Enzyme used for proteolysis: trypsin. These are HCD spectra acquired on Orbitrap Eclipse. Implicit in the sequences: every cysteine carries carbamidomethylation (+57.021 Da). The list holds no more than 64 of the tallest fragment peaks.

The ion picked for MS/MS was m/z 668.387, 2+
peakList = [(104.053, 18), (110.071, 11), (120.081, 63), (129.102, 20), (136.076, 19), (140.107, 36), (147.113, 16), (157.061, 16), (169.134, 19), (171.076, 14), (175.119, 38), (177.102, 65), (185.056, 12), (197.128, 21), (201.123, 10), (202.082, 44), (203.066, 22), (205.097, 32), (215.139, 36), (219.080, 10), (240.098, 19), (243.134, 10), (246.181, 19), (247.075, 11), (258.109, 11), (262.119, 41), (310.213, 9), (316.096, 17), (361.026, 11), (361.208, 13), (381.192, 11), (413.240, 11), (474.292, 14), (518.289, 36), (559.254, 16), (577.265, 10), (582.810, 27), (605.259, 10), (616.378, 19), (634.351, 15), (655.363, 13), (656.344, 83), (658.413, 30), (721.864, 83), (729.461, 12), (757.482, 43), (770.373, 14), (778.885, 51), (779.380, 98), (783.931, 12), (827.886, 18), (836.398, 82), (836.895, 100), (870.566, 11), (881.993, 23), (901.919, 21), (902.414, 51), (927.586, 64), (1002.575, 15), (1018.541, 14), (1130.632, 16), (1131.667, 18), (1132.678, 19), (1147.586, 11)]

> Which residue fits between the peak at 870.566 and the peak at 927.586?
The observed gap, 57.020, agrees with the residue mass of glycine (G), 57.021.

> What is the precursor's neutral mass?
In daltons, 1334.759, from (m/z − 1.00728) × 2.

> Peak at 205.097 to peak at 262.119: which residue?
A gap of 57.022 fits glycine (G), residue mass 57.021.

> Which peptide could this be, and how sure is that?
GFGFGLVK[Propionyl]LDVK
Certainty: probable

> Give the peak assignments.
120.081 imm. F | 129.102 y1-H2O | 147.113 y1 | 177.102 a2 | 205.097 b2 | 246.181 y2 | 262.119 b3 | 361.208 y3 | 413.240 K[Propionyl]LD internal | 474.292 y4 | 658.413 y5 | 757.482 y6 | 870.566 y7 | 927.586 y8 | 1131.667 y10 | 1132.678 y10 M+1

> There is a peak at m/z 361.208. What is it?
That peak, m/z 361.208, is y3: the last 3 residues (DVK), charge 1+.

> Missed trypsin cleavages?
None present.